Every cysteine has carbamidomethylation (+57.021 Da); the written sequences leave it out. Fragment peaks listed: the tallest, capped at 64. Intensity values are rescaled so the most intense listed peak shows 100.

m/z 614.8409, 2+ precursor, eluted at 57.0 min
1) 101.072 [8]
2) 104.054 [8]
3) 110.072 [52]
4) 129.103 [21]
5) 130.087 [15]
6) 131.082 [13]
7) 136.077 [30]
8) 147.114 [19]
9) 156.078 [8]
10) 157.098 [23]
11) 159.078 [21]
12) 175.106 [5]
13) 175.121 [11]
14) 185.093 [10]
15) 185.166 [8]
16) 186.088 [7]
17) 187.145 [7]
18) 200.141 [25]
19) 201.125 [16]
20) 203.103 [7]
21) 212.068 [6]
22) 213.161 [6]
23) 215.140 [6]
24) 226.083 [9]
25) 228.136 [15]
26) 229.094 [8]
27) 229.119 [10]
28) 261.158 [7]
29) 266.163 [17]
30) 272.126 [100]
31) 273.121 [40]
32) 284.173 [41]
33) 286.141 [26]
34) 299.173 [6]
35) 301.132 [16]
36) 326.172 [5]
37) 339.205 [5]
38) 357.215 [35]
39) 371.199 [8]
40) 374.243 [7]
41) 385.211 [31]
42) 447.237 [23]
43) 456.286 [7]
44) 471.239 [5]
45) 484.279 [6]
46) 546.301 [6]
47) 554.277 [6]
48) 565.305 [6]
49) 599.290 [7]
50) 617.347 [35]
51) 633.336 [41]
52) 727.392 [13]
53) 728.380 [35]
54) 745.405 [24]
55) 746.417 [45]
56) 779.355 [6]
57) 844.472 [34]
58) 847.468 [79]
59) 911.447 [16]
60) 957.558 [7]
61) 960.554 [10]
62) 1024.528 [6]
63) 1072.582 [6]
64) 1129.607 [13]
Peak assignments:
101.072 → imm. Q
110.072 → imm. H
129.103 → a_2
130.087 → y_1-NH3
136.077 → imm. Y
147.114 → y_1
157.098 → b_2
185.166 → internal-LV-CO
186.088 → internal-QG
200.141 → internal-VQ-CO
201.125 → internal-DL-CO
213.161 → internal-LV
228.136 → internal-VQ
229.119 → internal-DL
266.163 → y_2-H2O
272.126 → b_3
284.173 → y_2
286.141 → internal-GDL
299.173 → internal-QGI
301.132 → internal-YH
357.215 → a_4
385.211 → b_4
447.237 → y_3
456.286 → a_5
471.239 → internal-GIYH
484.279 → b_5
565.305 → y_10^2
617.347 → y_5
728.380 → y_6-NH3
745.405 → y_6
844.472 → y_7
957.558 → y_8
1072.582 → y_9
1129.607 → y_10
Proposed sequence: VGDLVQGIYHK, 99%
Modified residues: none | Chemical formula: C56H89N15O16 | Theoretical neutral mass: 1227.6612 Da | Explained intensity: 63% | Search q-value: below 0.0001 | Precursor neutral mass: 1227.667 Da | Residues whose order the peaks leave open: G7-I8

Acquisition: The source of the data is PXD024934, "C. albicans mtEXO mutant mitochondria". Species: Candida albicans. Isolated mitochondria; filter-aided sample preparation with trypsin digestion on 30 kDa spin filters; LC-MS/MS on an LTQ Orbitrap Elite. The sample: material: isolated mitochondria; extract: FASP trypsin digest. Digestion was done with trypsin. Instrument used: LTQ Orbitrap Elite. Fragmentation used: HCD.